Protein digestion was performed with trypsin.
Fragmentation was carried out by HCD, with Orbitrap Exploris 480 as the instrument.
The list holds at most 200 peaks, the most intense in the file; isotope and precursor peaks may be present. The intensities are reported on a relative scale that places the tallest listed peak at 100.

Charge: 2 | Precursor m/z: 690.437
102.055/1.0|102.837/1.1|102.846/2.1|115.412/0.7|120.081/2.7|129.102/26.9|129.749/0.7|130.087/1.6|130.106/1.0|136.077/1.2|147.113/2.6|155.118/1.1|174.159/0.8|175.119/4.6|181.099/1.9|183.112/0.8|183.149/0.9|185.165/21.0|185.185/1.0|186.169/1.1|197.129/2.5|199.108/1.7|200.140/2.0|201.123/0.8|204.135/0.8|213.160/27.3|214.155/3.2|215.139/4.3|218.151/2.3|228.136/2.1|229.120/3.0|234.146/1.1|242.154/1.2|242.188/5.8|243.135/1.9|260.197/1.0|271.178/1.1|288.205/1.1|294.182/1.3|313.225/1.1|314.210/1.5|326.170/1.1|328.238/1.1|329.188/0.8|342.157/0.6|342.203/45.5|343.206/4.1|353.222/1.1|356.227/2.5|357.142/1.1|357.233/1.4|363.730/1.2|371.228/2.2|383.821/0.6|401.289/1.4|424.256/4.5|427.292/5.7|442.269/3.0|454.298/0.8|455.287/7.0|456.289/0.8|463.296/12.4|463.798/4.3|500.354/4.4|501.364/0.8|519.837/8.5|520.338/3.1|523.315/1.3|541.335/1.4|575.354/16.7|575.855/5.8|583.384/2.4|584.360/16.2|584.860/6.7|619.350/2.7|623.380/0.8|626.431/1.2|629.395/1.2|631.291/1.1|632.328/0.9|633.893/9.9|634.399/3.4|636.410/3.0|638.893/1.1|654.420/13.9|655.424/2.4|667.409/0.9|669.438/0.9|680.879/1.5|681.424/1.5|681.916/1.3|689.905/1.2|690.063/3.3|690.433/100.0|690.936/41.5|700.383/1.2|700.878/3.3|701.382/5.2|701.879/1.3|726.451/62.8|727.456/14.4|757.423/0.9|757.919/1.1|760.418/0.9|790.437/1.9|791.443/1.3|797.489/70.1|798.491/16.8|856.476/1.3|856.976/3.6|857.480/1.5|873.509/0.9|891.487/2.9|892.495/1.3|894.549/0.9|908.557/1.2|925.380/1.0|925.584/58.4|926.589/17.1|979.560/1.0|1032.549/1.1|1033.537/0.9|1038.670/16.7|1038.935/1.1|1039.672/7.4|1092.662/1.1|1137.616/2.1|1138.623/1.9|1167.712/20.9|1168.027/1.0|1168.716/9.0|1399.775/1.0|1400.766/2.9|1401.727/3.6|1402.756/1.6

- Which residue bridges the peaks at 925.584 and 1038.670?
  For a gap of 113.086, the match is leucine or isoleucine (L/I), with residue mass 113.084.

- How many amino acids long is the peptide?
  The peptide has 12 residues.

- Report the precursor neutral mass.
  Computed: 1378.859 Da. Method: (m/z − 1.00728) × 2.

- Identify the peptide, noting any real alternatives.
  - LVEIKAPEVILR | 99%

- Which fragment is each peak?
  102.055 is Imm-E | 175.119 is y1 | 185.165 is a2 | 186.169 is a2 isotope | 201.123 is int VE-CO | 213.160 is b2 | 215.139 is int EI-CO | 229.120 is int VE | 242.188 is int IK | 243.135 is int EI | 271.178 is y2-NH3 | 288.205 is y2 | 313.225 is int IKA | 314.210 is a3 | 326.170 is int PEV | 342.203 is b3 | 343.206 is b3 isotope | 363.730 is y6++ | 371.228 is int EIK | 401.289 is y3 | 427.292 is a4 | 442.269 is int EIKA | 455.287 is b4 | 456.289 is b4 isotope | 463.296 is y8++ | 463.798 is y8++ isotope | 500.354 is y4 | 519.837 is y9++ | 520.338 is y9++ isotope | 575.354 is y10-H2O++ | 575.855 is y10-H2O++ isotope | 583.384 is b5 | 584.360 is y10++ | 584.860 is y10++ isotope | 629.395 is y5 | 633.893 is y11++ | 634.399 is y11++ isotope | 636.410 is b6-H2O | 654.420 is b6 | 655.424 is b6 isotope | 681.424 is precursor-H2O++ | 681.916 is precursor-NH3++ | 690.433 is precursor++ | 690.936 is precursor++ isotope | 726.451 is y6 | 727.456 is y6 isotope | 797.489 is y7 | 798.491 is y7 isotope | 908.557 is y8-NH3 | 925.584 is y8 | 926.589 is y8 isotope | 1038.670 is y9 | 1039.672 is y9 isotope | 1092.662 is b10 | 1167.712 is y10 | 1168.716 is y10 isotope
Another precursor seems to contribute: KAGVPTIPGSDGLLKDVAEAK, charge 3, m/z 689.39; its peaks: 147.113 is y1 | 200.140 is b2 | 218.151 is y2 | 356.227 is b4 | 632.328 is y6 | 760.418 is y7 | 873.509 is y8